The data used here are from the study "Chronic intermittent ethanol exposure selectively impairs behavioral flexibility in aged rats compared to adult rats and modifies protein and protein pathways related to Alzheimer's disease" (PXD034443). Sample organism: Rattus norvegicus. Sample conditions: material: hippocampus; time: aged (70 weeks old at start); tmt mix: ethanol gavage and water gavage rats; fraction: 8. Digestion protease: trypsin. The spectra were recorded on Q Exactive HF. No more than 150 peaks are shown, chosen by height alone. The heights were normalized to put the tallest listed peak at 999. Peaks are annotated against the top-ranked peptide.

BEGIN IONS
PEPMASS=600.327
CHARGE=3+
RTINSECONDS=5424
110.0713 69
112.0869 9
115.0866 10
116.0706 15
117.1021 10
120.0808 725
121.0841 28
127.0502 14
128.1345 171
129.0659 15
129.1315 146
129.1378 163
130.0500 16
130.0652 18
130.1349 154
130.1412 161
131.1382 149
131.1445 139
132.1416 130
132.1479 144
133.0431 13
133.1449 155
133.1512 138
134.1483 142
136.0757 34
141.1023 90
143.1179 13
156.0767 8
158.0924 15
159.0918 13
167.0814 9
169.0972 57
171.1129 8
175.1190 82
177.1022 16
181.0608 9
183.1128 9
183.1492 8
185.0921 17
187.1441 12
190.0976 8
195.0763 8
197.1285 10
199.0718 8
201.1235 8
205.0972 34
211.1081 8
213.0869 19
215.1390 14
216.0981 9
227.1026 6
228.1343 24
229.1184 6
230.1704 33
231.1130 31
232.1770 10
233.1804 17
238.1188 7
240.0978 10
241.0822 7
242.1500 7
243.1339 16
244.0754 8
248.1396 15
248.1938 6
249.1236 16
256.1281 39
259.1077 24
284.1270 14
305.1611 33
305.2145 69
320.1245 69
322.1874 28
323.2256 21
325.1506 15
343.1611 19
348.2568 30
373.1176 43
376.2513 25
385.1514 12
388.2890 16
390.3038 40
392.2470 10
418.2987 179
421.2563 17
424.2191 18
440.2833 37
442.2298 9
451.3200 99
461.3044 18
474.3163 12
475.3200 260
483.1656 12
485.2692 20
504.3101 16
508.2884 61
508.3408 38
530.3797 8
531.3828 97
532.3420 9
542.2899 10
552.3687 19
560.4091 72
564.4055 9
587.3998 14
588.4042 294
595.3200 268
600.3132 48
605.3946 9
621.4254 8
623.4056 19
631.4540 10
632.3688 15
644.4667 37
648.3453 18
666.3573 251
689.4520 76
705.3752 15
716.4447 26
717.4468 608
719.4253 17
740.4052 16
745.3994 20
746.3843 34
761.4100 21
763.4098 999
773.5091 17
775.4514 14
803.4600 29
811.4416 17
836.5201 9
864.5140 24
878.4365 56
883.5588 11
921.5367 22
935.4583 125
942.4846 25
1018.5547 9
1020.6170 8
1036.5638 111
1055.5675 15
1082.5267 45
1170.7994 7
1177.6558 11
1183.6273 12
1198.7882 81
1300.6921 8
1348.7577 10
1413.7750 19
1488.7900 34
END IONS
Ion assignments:
175.1190,y1 +R
322.1874,y2 +F
421.2563,y3 +V
508.2884,y4 +S
595.3200,y5 +S
666.3573,y6 +A
763.4098,y7 +P
878.4365,y8 +D
935.4583,y9 +G
1082.5267,y10 +F
418.2987,b1 +(tmtpro)-L
475.3200,b2 +G
588.4042,b3 +L
717.4468,b4 +E
864.5140,b5 +F
921.5367,b6 +G
1036.5638,b7 +D
158.0924,y1-NH3
305.1611,y2-NH3
648.3453,y6-H2O
745.3994,y7-H2O
746.3843,y7-NH3
1018.5547,b7-H2O
390.3038,a1
560.4091,a3
689.4520,a4
836.5201,a5
141.1023,internal PA-CO
143.1179,internal GL-CO
169.0972,internal PA
171.1129,internal GL
177.1022,internal FG-CO
185.0921,internal DP-CO
205.0972,internal FG
213.0869,internal DP
215.1390,internal LE-CO
238.1188,internal PAS-H2O
243.1339,internal LE
256.1281,internal PAS
320.1245,internal FGD
343.1611,internal PASS
442.2298,internal PASSV
112.0869,immonium R-NH3
120.0808,immonium F
305.2145,intact tag
128.1345,reporter
129.1315,reporter
129.1378,reporter
130.1349,reporter
130.1412,reporter
131.1382,reporter
131.1445,reporter
132.1416,reporter
132.1479,reporter
133.1449,reporter
133.1512,reporter
134.1483,reporter
121.0841,immonium F M+1
Match: (tmtpro)-LGLEFGDPASSVFR, almost certain, 99%
Cleavages seen: 13 of 13
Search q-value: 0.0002
From protein: 2',5'-phosphodiesterase 12 (Pde12, Q6AXQ5)
Protein positions: 182-195
Measured neutral mass: 1797.959 Da